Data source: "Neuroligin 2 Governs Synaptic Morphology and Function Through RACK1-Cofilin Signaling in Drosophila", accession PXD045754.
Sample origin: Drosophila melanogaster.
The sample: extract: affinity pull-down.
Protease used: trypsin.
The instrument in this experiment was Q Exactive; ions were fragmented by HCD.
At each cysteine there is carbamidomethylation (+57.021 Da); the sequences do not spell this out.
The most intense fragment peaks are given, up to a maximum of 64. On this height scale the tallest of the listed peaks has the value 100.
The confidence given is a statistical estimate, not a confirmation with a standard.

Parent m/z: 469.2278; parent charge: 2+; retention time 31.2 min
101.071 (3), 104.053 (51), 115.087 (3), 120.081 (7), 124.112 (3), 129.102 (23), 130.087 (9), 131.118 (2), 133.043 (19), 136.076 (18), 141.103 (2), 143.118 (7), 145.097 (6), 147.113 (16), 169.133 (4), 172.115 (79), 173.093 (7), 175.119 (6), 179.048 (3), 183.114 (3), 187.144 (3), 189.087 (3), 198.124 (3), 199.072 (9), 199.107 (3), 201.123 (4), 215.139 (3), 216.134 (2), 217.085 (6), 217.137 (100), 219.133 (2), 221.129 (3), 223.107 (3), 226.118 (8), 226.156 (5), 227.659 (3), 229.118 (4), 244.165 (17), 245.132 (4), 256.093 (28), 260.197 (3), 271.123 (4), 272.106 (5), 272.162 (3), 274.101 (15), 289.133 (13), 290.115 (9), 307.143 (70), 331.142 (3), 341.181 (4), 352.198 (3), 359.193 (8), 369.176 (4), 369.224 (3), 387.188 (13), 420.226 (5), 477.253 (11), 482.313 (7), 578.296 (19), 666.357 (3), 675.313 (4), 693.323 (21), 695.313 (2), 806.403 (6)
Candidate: MIDTGLCK, 99%
Molecular formula: C38H68N10O13S2 | Monoisotopic mass: 936.4409 Da | Share of listed intensity explained: 62% | Backbone bonds with an ion: 7 of 7 | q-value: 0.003 | Protein match: Short-chain dehydrogenase/reductase 3 (Ldsdh1, Q8SWZ9) | Residues: 243-250 | Precursor neutral mass: 936.441 Da | Cleavage: one end was not made by the enzyme | Order not shown by the fragments: none
Explained peaks:
147.11,y1
307.14,y2
420.23,y3
477.25,y4
578.30,y5
693.32,y6
806.40,y7
245.13,b2
129.10,y1-H2O
130.09,y1-NH3
289.13,y2-H2O
290.12,y2-NH3
675.31,y6-H2O
217.14,a2
201.12,int ID-CO
229.12,int ID
256.09,int DTG-H2O
272.16,int TGL
274.10,int DTG
331.14,int GLC
387.19,int IDTG
104.05,Imm-M
133.04,Imm-C(cam)